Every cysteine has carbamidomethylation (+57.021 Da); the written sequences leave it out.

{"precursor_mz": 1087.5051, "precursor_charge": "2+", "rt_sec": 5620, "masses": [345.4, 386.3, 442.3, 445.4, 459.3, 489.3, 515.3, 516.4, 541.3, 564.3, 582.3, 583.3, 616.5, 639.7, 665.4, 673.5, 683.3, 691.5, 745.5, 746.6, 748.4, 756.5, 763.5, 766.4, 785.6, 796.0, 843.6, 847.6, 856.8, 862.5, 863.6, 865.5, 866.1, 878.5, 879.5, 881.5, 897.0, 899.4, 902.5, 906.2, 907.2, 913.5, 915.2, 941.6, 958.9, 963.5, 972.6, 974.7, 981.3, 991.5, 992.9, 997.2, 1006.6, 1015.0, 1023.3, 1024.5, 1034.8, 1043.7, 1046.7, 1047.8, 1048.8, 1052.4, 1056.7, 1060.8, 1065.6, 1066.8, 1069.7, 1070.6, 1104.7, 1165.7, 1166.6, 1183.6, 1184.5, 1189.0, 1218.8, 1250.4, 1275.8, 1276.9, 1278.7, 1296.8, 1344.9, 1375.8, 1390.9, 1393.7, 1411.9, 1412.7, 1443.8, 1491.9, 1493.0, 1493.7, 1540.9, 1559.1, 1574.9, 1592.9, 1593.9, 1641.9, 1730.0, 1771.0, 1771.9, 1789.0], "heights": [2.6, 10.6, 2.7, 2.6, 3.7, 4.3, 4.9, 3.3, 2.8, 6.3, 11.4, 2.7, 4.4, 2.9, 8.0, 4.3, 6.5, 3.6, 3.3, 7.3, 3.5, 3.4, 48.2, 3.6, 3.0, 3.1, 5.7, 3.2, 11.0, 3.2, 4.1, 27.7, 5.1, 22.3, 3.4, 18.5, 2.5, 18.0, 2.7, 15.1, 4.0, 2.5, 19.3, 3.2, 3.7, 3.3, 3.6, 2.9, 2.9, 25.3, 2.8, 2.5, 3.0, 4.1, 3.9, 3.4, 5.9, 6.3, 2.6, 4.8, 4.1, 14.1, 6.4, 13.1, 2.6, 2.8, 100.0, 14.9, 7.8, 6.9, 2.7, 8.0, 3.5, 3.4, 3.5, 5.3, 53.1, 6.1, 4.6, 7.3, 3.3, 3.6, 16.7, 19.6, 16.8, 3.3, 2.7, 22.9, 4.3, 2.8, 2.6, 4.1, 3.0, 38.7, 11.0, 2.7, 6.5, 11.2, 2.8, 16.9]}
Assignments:
386.3 y3
515.3 y4
616.5 y5
763.5 y6
878.5 y7
991.5 y8
1104.7 y9
1218.8 y10
1275.8 y11
1390.9 y12
1491.9 y13
1592.9 y14
1730.0 y15
865.5 y15^2
915.2 y16^2
445.4 b4
582.3 b5
683.3 b6
899.4 b8
1183.6 b11
1296.8 b12
1411.9 b13
1789.0 b16
745.5 y6-18
1574.9 y14-18
856.8 y15-18^2
906.2 y16-18^2
564.3 b5-18
665.4 b6-18
766.4 b7-18
881.5 b8-18
1052.4 b10-18
1165.7 b11-18
1278.7 b12-18
1393.7 b13-18
1540.9 b14-18
1641.9 b15-18
1771.0 b16-18
756.5 a7
583.3 b5 isotope
879.5 y7 isotope
1184.5 b11 isotope
1276.9 y11 isotope
1493.0 y13 isotope
1593.9 y14 isotope
Best hit: ETDVHTTDGNILDFTEPNR
Reliability: 0.99
Next best: none close
Monoisotopic mass: 2172.9924 Da | Precursor mass error: +1.5 ppm | Share of listed intensity explained: 64% | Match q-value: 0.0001 | Taxon: Bacillus subtilis | Precursor neutral mass: 2172.996 Da | Residues whose order the peaks leave open: E1-D3, P17-R19

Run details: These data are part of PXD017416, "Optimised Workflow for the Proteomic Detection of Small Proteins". Taxonomy: Bacillus subtilis subsp. subtilis str. 168. Recorded for this sample: strain: 168 trp+; material: cells; extract: trypsin digest; method: LTQ Orbitrap Elite, CID. The proteins underwent trypsin digestion. Peptides were fragmented with CID. Fragments were measured at unit resolution, so match them within 0.5 m/z.